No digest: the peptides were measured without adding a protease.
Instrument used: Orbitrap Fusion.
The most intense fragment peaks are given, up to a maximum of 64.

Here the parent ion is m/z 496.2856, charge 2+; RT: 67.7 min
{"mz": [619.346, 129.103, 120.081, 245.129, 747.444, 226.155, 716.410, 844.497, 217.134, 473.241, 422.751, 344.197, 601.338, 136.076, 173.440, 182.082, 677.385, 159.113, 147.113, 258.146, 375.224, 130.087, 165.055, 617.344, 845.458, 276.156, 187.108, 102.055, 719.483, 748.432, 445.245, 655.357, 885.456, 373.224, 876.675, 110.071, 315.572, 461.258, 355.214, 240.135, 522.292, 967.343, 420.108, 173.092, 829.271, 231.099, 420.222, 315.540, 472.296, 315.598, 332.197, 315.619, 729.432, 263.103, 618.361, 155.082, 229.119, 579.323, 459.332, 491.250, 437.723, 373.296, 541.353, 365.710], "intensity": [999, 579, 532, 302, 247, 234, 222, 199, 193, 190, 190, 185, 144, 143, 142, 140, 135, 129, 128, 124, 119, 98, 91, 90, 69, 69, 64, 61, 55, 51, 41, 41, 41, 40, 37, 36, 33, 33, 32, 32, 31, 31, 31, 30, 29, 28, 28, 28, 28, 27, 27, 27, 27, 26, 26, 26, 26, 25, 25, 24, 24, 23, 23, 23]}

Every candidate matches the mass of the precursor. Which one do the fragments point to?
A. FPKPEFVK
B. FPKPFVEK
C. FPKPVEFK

B: FPKPFVEK.

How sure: 99%
Fragment ions:
* 102.055 = imm. E
* 120.081 = imm. F
* 129.103 = y1-18
* 130.087 = y1-17
* 147.113 = y1
* 217.134 = a2
* 226.155 = internal PK
* 229.119 = internal VE
* 245.129 = b2
* 258.146 = y2-18
* 276.156 = y2
* 344.197 = internal PFV
* 355.214 = b3-18
* 365.710 = y6-17^2+
* 373.224 = b3
* 375.224 = y3
* 422.751 = y7^2+
* 472.296 = internal KPFV
* 473.241 = internal PFVE
* 522.292 = y4
* 601.338 = y5-18
* 617.344 = b5
* 619.346 = y5
* 716.410 = b6
* 729.432 = y6-18
* 747.444 = y6
* 844.497 = y7
* 845.458 = b7